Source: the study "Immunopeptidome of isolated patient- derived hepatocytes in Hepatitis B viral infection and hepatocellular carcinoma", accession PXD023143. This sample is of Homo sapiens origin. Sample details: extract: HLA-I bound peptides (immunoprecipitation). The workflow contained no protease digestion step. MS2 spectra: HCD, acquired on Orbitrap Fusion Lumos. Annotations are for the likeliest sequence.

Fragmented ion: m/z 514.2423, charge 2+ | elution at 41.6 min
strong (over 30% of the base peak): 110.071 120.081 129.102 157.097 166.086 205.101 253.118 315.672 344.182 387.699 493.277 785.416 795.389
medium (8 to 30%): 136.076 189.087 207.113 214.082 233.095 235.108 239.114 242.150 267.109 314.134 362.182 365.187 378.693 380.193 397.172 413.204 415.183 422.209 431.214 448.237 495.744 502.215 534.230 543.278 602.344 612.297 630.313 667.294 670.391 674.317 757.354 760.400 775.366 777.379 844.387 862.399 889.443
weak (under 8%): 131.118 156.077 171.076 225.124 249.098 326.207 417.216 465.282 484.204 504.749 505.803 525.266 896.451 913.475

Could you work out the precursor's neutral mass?
(m/z − 1.00728) × 2 = 1026.470 Da.

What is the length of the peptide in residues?
Residue count: 9.

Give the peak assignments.
y1 = 166.086 | y2 = 253.118 | y6 = 667.294 | y7 = 795.389 | b2 = 233.095 | b6 = 674.317 | b7 = 775.366 | b8 = 862.399 | y2-H2O = 235.108 | y7-H2O = 777.379 | b7-H2O = 757.354 | b8-H2O = 844.387 | a2 = 205.101 | PSE internal = 314.134 | PSET internal = 415.183 | PSETS internal = 502.215 | imm. F = 120.081

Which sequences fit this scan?
TMKPSETSF 99%
Likely interfering peptide: HELIHGSSF (2+, m/z 513.75): b2 = 267.109 | b3 = 380.193 | y4 = 397.172 | b4 = 493.277 | y5 = 534.230 | y7 = 760.400 | y8 = 889.443